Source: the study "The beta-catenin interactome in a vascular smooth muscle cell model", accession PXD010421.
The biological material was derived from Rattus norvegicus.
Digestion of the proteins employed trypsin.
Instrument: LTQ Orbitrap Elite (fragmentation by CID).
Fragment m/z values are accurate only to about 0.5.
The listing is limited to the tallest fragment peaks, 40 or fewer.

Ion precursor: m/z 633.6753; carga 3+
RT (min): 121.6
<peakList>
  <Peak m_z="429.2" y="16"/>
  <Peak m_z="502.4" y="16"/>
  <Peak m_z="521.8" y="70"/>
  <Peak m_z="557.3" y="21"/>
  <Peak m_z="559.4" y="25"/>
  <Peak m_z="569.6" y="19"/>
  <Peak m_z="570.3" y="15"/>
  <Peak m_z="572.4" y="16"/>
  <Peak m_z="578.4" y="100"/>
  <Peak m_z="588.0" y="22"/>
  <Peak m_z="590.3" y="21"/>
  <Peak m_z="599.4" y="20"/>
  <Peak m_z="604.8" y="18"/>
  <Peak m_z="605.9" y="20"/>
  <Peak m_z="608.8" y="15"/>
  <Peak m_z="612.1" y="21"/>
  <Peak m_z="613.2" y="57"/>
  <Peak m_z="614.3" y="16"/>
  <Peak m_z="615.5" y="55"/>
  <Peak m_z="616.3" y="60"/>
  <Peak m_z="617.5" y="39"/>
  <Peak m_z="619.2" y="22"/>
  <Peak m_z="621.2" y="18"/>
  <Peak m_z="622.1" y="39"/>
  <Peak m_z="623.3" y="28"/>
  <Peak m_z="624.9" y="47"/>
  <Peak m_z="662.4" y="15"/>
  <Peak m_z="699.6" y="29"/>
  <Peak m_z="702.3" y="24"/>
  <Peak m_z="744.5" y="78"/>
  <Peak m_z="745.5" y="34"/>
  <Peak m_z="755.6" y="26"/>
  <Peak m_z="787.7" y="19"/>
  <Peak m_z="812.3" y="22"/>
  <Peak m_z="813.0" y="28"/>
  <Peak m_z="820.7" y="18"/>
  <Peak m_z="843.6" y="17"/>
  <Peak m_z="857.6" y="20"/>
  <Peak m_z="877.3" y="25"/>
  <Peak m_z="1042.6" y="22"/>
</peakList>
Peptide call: AIKRFQIM[Oxidation]N[Deamidated]EIVYEK
Confidence: 85%
Runners-up: none found
Precursor error: +3.6 ppm
Matched intensity: 44%
Precursor neutral mass: 1898.004 Da
Order not fixed by the main ion series: A1-I2, K3-F5, M8-E10, I11-Y13
Fragment assignments:
mz,ion
1042.6,y8+
521.8,y8++
578.4,y9++
572.4,y13+++
616.3,b5+
744.5,b6+
857.6,b7+
429.2,b7++
624.9,b10++
812.3,b13++
877.3,b14++
599.4,b5-NH3+
745.5,b6+ isotope